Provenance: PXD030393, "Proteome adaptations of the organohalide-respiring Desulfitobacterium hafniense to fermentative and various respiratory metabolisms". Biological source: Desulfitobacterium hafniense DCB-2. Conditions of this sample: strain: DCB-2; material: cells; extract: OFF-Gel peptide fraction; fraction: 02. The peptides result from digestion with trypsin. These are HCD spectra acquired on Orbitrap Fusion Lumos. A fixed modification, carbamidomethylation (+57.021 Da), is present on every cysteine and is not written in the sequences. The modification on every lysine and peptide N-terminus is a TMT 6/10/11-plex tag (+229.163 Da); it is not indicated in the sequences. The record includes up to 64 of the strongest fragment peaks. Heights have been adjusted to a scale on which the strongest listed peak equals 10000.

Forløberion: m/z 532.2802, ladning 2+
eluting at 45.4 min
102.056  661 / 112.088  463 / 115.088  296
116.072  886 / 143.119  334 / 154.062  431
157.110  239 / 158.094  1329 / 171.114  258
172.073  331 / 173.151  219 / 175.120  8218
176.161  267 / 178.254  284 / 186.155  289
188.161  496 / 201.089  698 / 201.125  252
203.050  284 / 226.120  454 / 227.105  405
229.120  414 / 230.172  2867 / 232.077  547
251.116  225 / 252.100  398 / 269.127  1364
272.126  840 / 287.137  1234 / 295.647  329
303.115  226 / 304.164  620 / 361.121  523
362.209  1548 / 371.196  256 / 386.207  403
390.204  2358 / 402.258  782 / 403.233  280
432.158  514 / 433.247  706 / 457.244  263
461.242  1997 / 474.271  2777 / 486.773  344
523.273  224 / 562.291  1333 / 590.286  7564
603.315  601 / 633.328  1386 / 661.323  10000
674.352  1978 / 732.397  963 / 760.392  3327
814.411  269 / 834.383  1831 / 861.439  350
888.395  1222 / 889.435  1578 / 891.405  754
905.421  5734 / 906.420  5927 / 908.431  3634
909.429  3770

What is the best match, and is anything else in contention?
1. CAEAVER (99%)

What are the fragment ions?
mz,ion
175.120,y1
304.164,y2
403.233,y3
474.271,y4
603.315,y5
674.352,y6
390.204,b1
461.242,b2
590.286,b3
661.323,b4
760.392,b5
889.435,b6
157.110,y1-H2O
158.094,y1-NH3
287.137,y2-NH3
386.207,y3-NH3
457.244,y4-NH3
362.209,a1
433.247,a2
562.291,a3
633.328,a4
732.397,a5
861.439,a6
523.273,prec-H2O^2
143.119,int(AV-CO)
171.114,int(AV)
201.089,int(AE)
201.125,int(VE-CO)
229.120,int(VE)
272.126,int(AEA)
371.196,int(AEAV)
102.056,Imm-E
112.088,Imm-R-NH3
230.172,intact tag